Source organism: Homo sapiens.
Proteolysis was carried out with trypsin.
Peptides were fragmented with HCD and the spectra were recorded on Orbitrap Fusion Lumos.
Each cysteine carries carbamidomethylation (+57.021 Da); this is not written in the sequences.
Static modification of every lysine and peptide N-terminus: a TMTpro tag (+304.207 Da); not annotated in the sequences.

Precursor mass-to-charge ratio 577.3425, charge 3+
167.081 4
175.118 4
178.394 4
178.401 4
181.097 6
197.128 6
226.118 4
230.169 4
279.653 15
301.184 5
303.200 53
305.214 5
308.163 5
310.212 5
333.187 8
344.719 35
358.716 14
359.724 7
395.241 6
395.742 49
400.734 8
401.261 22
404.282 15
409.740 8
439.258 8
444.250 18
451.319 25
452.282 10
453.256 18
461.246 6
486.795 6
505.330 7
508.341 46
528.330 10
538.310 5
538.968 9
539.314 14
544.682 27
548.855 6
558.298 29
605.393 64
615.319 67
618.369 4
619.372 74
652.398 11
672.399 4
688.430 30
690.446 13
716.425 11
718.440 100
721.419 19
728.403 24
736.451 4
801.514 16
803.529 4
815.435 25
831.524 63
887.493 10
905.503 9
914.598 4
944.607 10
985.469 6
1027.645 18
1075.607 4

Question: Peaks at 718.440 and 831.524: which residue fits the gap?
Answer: The gap amounts to 113.084; the matching residue is leucine or isoleucine (L/I) at residue mass 113.084.

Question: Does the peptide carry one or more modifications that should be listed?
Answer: Yes. Modification entry: phosphorylation on T7.

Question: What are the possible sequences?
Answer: VTNVLIT(+79.97)PGK
Reliability: 0.99

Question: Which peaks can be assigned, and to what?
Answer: 451.319 is y1+ +K, 508.341 is y2+ +G, 605.393 is y3+ +P, 303.200 is y3++, 404.282 is b1+ +V, 505.330 is b2+ +T, 619.372 is b3+ +N, 718.440 is b4+ +V, 831.524 is b5+ +L, 944.607 is b6+ +I, 688.430 is y4-H3PO4+, 344.719 is y4-H3PO4++, 801.514 is y5-H3PO4+, 401.261 is y5-H3PO4++, 914.598 is y6-H3PO4+, 1027.645 is b7-H3PO4+, 690.446 is a4+, 803.529 is a5+, 544.682 is precursor-H3PO4+++, 305.214 is intact tag

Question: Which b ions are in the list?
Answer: b1, b2, b3, b4, b5 and b6.

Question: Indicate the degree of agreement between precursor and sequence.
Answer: +1.2 ppm, based on a calculated m/z of 577.3418.

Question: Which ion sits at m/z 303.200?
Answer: The annotation at m/z 303.200 is y3++, which stands for the last 3 residues (PGK), charge 2+.

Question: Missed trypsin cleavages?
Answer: Zero missed sites.